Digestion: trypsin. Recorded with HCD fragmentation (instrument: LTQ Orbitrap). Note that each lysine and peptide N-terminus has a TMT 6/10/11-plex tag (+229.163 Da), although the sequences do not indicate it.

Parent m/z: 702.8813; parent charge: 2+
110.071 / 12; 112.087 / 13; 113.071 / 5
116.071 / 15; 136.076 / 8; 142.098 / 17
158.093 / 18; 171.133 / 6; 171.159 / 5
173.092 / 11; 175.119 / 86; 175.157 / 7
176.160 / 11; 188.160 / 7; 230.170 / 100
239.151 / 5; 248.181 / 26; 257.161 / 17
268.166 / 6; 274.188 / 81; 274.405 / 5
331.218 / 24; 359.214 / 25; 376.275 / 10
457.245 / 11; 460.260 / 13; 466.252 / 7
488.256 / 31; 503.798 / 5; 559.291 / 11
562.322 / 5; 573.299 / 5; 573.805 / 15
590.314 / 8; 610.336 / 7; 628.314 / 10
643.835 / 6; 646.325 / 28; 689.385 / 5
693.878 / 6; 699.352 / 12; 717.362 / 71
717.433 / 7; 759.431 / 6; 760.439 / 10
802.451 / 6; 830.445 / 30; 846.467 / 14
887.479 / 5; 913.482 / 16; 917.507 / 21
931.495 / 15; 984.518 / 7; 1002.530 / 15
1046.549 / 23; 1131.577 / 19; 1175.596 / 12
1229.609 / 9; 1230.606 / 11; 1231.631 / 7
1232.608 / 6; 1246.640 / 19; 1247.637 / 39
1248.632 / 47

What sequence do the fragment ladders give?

The neutral mass calculated from the precursor m/z 702.8813 and charge 2+ is 1403.748 Da.

y series read C-terminus first; origin at water plus a proton (19.018):
y1 175.119: +156.101 = R
y2 274.188: +99.069 = V
y? 759.431: +485.243 = a gap, not read here
y? 846.467: +87.036 = S
y? 917.507: +71.040 = A
y? 1046.549: +129.042 = E
From the final y ion to the whole peptide (MH+): 358.21 = E with the terminal +229.16

b ladder as read from the N-terminus, with a proton (1.007) as the base:
b1 359.214: +358.207 = E with the terminal +229.16
b2 488.256: +129.042 = E
b3 559.291: +71.035 = A
b4 646.325: +87.034 = S
b5 717.362: +71.037 = A
b6 830.445: +113.083 = L/I
b7 931.495: +101.050 = T
b8 1002.530: +71.035 = A
b9 1131.577: +129.047 = E
End of the b ladder to MH+ - H2O: 255.17 = possibly R + V

The matched peptide reads EEASALTAEVR and has a calculated mass of 1403.746 Da. The steps do not tell L from I, so the letters chosen there are not shown by the ladders.

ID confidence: 99%
Interpreted peaks: y(1) +R (175.119), y(2) +V (274.188), y(7) (759.431), y(8) +S (846.467), y(9) +A (917.507), y(10) +E (1046.549), b(1) +E (359.214), b(2) +E (488.256), b(3) +A (559.291), b(4) +S (646.325), b(5) +A (717.362), b(6) +L (830.445), b(7) +T (931.495), b(8) +A (1002.530), b(9) +E (1131.577), y(1)-NH3 (158.093), y(2)-NH3 (257.161), y(4)-NH3 (457.245), b(4)-H2O (628.314), b(5)-H2O (699.352), b(7)-H2O (913.482), b(8)-H2O (984.518), a(1) (331.218), a(2) (460.260), a(6) (802.451), precursor-H2O++ (693.878), int TA (173.092), immonium R-NH3 (112.087), cleaved tag (230.170)